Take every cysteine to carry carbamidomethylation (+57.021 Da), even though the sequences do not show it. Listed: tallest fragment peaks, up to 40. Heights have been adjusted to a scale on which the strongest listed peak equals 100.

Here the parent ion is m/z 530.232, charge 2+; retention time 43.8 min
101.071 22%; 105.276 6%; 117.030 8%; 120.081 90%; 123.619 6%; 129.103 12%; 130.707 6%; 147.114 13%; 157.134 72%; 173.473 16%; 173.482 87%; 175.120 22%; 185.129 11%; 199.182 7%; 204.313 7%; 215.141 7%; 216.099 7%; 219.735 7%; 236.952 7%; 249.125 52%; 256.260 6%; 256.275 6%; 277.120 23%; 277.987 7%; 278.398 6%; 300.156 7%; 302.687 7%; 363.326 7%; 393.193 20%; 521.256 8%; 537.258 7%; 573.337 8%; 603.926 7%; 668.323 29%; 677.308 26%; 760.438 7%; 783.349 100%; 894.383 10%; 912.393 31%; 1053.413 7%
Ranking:
1) FEDFQSMR 0.99
Elemental formula: C46H66N12O15S
Calculated mass: 1058.4491 Da
Matched intensity: 52%
Bonds covered: 6 of 7
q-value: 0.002
From protein: Sulfite reductase, dissimilatory-type subunit beta (dsvB, P45575)
Location: 170-177
Precursor neutral mass: 1058.449 Da
Specificity: one end was not made by the enzyme
Ion assignments:
101.071 22% = imm(Q); 105.276 6% = ?; 117.030 8% = ?; 120.081 90% = imm(F); 123.619 6% = ?; 129.103 12% = ?; 130.707 6% = ?; 147.114 13% = ?; 157.134 72% = ?; 173.473 16% = ?; 173.482 87% = ?; 175.120 22% = y1; 185.129 11% = ?; 199.182 7% = ?; 204.313 7% = ?; 215.141 7% = ?; 216.099 7% = internal-QS; 219.735 7% = ?; 236.952 7% = ?; 249.125 52% = a2; 256.260 6% = ?; 256.275 6% = ?; 277.120 23% = b2; 277.987 7% = ?; 278.398 6% = ?; 300.156 7% = ?; 302.687 7% = ?; 363.326 7% = ?; 393.193 20% = y3; 521.256 8% = y4; 537.258 7% = ?; 573.337 8% = ?; 603.926 7% = ?; 668.323 29% = y5; 677.308 26% = ?; 760.438 7% = ?; 783.349 100% = y6; 894.383 10% = y7-H2O; 912.393 31% = y7; 1053.413 7% = ?

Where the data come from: Origin (species): Nitratidesulfovibrio vulgaris str. Hildenborough. Experimental condition: strain: Hildenborough DSM 644; material: whole cell pellet; treatment: no sulfamethoxazole; dose: 0 µM; medium: hydrogen, acetate, sulfate; time: day 31, late stationary phase; extract: tryptic digest of crude extract. enzyme=trypsin. Spectra from Orbitrap Fusion, fragmentation method HCD.